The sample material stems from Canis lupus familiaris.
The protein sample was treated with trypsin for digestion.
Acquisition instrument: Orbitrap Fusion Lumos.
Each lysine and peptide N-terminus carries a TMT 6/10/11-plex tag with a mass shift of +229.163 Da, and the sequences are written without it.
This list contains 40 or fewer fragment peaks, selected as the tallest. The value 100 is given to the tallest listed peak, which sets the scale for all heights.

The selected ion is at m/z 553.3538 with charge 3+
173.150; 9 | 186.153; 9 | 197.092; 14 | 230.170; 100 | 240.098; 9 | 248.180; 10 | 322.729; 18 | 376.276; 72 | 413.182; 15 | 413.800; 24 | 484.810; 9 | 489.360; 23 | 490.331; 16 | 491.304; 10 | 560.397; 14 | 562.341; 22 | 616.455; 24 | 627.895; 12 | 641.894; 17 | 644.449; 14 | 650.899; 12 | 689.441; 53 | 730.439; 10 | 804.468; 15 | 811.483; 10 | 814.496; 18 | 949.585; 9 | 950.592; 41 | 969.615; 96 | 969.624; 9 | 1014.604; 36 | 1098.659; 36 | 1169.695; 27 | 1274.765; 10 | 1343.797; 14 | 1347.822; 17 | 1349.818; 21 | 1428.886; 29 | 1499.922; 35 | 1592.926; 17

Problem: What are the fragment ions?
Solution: 376.276: y1, 489.360: y2, 560.397: y3, 689.441: y4, 804.468: y5, 1014.604: y7, 644.449: b2, 322.729: b2++, 969.615: b5, 1098.659: b6, 1169.695: b7, 641.894: b8++, 616.455: a2, 230.170: intact tag

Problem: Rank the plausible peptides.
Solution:
* GKPLDEALK (secure)

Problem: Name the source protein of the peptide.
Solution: Annexin (A0A8C0Q5K3), residues 111 to 119; number of other genes with the same peptide: 1.